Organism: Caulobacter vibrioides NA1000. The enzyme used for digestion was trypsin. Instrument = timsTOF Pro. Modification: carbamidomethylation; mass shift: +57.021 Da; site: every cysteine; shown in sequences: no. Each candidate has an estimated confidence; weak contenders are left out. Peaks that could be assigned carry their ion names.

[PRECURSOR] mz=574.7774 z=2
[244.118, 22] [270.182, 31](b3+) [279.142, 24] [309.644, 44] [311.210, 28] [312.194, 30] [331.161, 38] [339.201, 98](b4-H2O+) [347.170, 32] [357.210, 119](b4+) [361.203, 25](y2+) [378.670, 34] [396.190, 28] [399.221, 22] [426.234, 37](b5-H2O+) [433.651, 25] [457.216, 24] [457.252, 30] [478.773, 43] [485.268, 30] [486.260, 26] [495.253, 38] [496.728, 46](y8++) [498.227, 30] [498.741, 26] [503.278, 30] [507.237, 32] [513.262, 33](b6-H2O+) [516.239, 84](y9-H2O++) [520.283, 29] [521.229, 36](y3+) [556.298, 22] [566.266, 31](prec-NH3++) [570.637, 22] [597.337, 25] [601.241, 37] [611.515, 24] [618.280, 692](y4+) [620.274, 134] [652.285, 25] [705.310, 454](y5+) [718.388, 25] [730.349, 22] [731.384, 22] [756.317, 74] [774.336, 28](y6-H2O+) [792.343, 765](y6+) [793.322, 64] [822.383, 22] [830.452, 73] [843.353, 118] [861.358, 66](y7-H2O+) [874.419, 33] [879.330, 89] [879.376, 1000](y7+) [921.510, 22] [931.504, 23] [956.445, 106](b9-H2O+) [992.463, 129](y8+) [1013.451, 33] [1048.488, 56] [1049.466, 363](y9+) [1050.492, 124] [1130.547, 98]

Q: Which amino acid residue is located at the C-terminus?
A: Arginine, R.

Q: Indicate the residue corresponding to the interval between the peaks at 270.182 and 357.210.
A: The spacing comes out at 87.028. That corresponds to serine (S), residue mass 87.032.

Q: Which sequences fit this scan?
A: VGLSSSPCWR
Confidence in the match: 99%

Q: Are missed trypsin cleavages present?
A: None.

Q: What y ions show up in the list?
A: y2, y3, y4, y5, y6, y7, y8 and y9.

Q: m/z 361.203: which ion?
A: Peak m/z 361.203 -> y2+: the last 2 residues (WR), charge 1+.